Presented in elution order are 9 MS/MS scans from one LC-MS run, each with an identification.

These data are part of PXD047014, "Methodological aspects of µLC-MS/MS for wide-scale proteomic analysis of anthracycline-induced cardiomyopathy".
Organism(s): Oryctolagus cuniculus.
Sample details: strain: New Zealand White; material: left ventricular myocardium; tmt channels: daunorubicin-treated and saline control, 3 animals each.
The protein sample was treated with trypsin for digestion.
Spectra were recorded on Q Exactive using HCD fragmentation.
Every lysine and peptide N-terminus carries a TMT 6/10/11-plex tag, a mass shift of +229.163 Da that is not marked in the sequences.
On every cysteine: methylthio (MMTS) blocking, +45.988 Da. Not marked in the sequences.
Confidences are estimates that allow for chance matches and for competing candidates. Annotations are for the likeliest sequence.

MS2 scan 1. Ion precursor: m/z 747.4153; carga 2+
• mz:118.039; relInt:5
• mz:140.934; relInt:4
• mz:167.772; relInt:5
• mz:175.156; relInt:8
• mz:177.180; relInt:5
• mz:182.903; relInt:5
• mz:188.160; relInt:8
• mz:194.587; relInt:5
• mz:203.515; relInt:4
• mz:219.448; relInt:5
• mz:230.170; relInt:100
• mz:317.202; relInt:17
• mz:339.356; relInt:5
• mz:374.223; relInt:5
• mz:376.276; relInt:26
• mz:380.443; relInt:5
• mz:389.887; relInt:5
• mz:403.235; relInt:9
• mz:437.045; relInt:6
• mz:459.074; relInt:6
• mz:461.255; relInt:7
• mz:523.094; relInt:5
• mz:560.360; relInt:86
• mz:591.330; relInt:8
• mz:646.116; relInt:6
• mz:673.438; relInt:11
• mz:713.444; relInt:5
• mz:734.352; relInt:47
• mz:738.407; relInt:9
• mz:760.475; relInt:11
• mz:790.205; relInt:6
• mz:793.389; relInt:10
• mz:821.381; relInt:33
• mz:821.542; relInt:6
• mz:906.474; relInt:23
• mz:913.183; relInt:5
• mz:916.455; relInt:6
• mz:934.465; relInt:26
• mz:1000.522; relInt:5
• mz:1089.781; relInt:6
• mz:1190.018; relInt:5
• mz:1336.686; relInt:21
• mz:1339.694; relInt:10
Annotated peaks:
y1 +K: 376.276
y3 +PS: 560.360
y4 +L: 673.438
y5 +S: 760.475
b1 +S: 317.202
b2 +G: 374.223
b3 +S: 461.255
b6 +GTD: 734.352
b7 +S: 821.381
b8 +L: 934.465
b8-H2O: 916.455
a7: 793.389
a8: 906.474
precursor-H2O++: 738.407
tag ion: 230.170
Suggested sequence: SGSGTDSLPSK, 99%
Source protein: Cytochrome c oxidase assembly homolog COX15 (COX15, U3KN72) | Species: Oryctolagus cuniculus

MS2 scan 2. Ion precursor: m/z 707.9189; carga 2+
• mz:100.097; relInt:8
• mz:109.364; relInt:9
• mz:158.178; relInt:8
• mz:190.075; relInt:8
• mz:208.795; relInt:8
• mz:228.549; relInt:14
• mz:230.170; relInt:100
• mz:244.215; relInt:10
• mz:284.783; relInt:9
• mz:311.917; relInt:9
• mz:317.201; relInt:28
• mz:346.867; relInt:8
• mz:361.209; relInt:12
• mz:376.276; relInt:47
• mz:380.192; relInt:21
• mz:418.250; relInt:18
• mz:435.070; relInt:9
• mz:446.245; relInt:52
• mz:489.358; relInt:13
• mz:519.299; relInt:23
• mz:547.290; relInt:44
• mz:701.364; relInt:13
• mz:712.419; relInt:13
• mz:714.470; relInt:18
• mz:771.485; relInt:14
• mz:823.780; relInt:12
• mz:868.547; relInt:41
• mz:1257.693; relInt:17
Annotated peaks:
y1 +K: 376.276
y2 +I: 489.358
y4 +PQ: 714.470
y5 +G: 771.485
y6 +P: 868.547
b1 +S: 317.201
b2 +E: 446.245
b3 +T: 547.290
b5 +PG: 701.364
a2: 418.250
a3: 519.299
int PGPQ: 380.192
tag ion: 230.170
Suggested sequence: SETPGPQIK, 99%
Source protein: Nuclear migration protein nudC (NUDC, G1SQY8) | Species: Oryctolagus cuniculus

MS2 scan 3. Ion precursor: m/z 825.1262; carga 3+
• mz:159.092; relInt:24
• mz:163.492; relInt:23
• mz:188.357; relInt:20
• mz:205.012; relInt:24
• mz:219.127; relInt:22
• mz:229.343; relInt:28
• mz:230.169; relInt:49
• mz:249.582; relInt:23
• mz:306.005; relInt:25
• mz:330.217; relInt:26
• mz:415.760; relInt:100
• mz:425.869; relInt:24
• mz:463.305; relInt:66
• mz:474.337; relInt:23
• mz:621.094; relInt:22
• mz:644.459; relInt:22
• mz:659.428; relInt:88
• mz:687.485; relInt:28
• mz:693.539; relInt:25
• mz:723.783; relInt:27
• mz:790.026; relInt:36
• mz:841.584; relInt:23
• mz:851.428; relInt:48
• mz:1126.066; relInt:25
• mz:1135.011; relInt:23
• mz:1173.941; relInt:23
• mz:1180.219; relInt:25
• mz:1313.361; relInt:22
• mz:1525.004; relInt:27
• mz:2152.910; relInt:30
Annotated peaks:
y2 +SK: 463.305
y4 +PV: 659.428
y4++: 330.217
b3++ +KQD: 415.760
b10++: 851.428
a2: 687.485
Imm-W: 159.092
tag ion: 230.169
Suggested sequence: KQDPDTWENELPVSK, 90%
Source protein: Ubiquitin carboxyl-terminal hydrolase (USP13, G1SQ76) | Species: Oryctolagus cuniculus

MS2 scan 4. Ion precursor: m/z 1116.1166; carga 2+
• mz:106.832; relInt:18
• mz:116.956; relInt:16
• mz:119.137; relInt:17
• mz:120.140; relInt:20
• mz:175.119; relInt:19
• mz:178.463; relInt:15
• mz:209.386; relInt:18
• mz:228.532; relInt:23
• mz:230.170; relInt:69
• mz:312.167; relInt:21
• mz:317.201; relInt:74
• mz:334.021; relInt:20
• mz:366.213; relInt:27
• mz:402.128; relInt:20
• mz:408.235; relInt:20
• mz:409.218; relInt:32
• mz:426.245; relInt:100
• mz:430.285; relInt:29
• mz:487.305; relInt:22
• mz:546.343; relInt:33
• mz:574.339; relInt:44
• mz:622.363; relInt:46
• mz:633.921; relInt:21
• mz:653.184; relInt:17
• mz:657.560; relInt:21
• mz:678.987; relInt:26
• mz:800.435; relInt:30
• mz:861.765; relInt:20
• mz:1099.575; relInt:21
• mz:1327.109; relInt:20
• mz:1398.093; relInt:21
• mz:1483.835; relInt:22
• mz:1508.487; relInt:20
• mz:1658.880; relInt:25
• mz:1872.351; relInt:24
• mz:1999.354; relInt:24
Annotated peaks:
y1 +R: 175.119
y4 +PPG: 426.245
y6 +PV: 622.363
b1 +S: 317.201
b2 +L: 430.285
b3 +G: 487.305
b4 +S: 574.339
b6 +PE: 800.435
y3-NH3: 312.167
y4-H2O: 408.235
y4-NH3: 409.218
a4: 546.343
tag ion: 230.170
Suggested sequence: SLGSPEPLAQASLEPVPPGR, 90%
Source protein: Tensin 1 (TNS1, A0A5F9CKB4) | Species: Oryctolagus cuniculus

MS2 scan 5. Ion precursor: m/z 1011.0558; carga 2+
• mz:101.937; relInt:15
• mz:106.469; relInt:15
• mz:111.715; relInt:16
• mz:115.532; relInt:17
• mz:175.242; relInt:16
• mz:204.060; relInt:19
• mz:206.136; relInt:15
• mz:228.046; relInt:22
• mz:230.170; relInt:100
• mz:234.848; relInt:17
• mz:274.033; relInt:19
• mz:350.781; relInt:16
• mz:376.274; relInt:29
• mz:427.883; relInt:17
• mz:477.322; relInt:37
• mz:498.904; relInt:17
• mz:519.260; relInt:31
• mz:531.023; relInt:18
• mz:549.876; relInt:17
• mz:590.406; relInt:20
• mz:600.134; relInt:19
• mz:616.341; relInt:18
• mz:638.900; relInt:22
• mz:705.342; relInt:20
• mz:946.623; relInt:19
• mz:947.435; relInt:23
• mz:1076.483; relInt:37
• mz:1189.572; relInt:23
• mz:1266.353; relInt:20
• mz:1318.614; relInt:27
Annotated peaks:
y1 +K: 376.274
y2 +T: 477.322
y3 +L: 590.406
b3 +DSS: 519.260
b4 +W: 705.342
b6 +QN: 947.435
b7 +E: 1076.483
b8 +I: 1189.572
b9 +E: 1318.614
tag ion: 230.170
Suggested sequence: DSSWQNEIEILTK, 99%
Source protein: A-kinase anchoring protein 9 (AKAP9, G1SM01) | Species: Oryctolagus cuniculus

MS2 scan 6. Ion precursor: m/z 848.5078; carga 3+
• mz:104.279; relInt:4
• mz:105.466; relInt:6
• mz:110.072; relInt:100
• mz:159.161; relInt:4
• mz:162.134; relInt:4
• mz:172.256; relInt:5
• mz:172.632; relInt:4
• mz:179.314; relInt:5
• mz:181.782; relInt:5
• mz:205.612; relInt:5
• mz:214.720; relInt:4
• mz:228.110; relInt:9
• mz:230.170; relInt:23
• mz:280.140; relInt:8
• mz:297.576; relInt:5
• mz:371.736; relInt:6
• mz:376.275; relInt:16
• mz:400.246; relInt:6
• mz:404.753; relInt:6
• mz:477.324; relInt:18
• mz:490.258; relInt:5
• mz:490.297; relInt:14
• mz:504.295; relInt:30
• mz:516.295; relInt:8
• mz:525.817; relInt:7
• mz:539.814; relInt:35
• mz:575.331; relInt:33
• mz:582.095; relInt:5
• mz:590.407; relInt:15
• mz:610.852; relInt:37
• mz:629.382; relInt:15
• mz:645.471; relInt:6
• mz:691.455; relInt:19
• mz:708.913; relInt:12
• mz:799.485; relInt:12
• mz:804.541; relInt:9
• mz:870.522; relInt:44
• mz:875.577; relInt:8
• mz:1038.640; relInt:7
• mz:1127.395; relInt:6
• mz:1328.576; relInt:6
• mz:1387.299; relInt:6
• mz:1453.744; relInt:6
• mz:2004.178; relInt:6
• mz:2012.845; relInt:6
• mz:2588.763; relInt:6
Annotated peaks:
y1 +K: 376.275
y2 +T: 477.324
y3 +L: 590.407
y4 +T: 691.455
y5 +L: 804.541
y6 +A: 875.577
y7 +Y: 1038.640
b4: 516.295
b5 +L: 629.382
b7 +LG: 799.485
b8 +A: 870.522
b9++ +H: 504.295
b10++ +A: 539.814
b11++ +A: 575.331
b12++ +A: 610.852
b14-H2O++: 708.913
int AHA: 280.140
Imm-H: 110.072
tag ion: 230.170
Suggested sequence: ASAGLLGAHAAAITAYALTLTK, 99%
Source protein: Uncharacterized protein (LOC127488891, G1SS91) | Species: Oryctolagus cuniculus

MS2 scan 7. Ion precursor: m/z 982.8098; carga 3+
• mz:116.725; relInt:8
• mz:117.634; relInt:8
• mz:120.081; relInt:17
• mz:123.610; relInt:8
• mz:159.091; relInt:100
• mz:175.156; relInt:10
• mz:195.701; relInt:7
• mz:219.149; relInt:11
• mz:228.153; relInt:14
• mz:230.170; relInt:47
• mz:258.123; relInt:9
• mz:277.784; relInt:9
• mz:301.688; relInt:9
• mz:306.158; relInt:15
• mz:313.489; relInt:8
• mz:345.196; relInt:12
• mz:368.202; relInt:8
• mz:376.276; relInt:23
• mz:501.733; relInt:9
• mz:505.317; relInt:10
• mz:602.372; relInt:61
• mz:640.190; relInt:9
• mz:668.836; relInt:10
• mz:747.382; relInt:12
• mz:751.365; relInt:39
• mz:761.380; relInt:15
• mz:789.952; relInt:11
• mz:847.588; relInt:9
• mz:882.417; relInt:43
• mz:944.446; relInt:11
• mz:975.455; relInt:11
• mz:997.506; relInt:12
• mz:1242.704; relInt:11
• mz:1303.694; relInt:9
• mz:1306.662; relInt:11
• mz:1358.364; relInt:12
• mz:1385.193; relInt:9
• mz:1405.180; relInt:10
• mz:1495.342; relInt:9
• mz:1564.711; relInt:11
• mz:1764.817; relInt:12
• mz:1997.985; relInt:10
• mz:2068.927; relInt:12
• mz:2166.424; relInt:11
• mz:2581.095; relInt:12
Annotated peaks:
y1 +K: 376.276
y2 +E: 505.317
y3 +P: 602.372
y3++: 301.688
y4 +C: 751.365
y6 +FV: 997.506
b1 +D: 345.196
b4++ +SFR: 368.202
b14++: 882.417
b15++ +W: 975.455
int WA: 258.123
Imm-F: 120.081
Imm-W: 159.091
tag ion: 230.170
Suggested sequence: DSFRPSTGWAWAGDWFVCPEK, 90%
Source protein: Dysferlin (DYSF, G1U436) | Species: Oryctolagus cuniculus

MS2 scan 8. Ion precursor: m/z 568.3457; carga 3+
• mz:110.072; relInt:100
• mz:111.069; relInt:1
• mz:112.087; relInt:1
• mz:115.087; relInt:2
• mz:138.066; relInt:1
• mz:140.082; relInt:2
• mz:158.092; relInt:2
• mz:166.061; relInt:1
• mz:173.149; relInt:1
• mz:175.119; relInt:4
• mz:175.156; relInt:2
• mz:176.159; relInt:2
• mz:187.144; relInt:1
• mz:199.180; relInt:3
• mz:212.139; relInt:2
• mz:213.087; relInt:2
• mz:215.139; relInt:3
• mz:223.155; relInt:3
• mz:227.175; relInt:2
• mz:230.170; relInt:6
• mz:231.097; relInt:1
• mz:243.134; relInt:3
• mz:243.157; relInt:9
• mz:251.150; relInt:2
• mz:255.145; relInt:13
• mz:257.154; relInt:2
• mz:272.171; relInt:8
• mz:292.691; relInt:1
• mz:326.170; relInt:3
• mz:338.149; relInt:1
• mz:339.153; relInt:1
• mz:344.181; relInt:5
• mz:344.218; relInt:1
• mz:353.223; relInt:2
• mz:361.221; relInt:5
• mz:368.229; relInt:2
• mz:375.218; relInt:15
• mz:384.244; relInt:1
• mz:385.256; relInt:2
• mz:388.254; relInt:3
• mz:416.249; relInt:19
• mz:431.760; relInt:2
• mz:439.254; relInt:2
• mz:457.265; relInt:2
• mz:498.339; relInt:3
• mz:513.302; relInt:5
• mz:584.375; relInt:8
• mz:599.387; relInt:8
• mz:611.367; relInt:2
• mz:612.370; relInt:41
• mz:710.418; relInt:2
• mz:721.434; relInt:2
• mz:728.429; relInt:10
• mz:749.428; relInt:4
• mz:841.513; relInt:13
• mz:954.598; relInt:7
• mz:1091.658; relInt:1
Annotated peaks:
y1 +R: 175.119
y2 +P: 272.171
y3 +L: 385.256
y4 +L: 498.339
y5 +T: 599.387
y6 +E: 728.429
y7 +L: 841.513
y8 +L: 954.598
y9 +H: 1091.658
b1 +W: 416.249
b2 +P: 513.302
b3 +V: 612.370
b4 +H: 749.428
b4++: 375.218
b5++ +L: 431.760
y1-NH3: 158.092
y2-NH3: 255.145
y3-NH3: 368.229
y6-H2O: 710.418
a1: 388.254
a3: 584.375
a4: 721.434
int TL-CO: 187.144
int LL-CO: 199.180
int ET-H2O: 213.087
int TL: 215.139
int HL-CO: 223.155
int LL: 227.175
int ET: 231.097
int LE: 243.134
int HL: 251.150
int LET-H2O: 326.170
int LET: 344.181
int LLET: 457.265
Imm-H: 110.072
Imm-R-NH3: 112.087
tag ion: 230.170
Suggested sequence: WPVHLLETLLPR, 99%
Source protein: Glycogen phosphorylase, muscle form (PYGM, P00489) | Species: Oryctolagus cuniculus

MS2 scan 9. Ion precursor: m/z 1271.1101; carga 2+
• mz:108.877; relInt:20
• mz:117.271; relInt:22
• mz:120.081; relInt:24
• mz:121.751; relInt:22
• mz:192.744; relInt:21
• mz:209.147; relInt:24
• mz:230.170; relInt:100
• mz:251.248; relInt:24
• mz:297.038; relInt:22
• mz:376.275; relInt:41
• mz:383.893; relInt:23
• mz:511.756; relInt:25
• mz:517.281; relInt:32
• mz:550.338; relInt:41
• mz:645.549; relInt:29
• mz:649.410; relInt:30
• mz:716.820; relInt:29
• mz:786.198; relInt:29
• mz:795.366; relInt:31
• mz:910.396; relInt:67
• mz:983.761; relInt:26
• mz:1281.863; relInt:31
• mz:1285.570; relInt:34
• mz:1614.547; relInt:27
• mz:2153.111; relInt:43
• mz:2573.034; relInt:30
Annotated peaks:
y1 +K: 376.275
y3 +SS: 550.338
y4 +V: 649.410
b3 +GTE: 517.281
b5 +YD: 795.366
b6 +D: 910.396
b9 +FLD: 1285.570
Imm-F: 120.081
tag ion: 230.170
Suggested sequence: GTEYDDFLDEFMEAVSSK, 90%
Source protein: Malic enzyme (ME1, G1T013) | Species: Oryctolagus cuniculus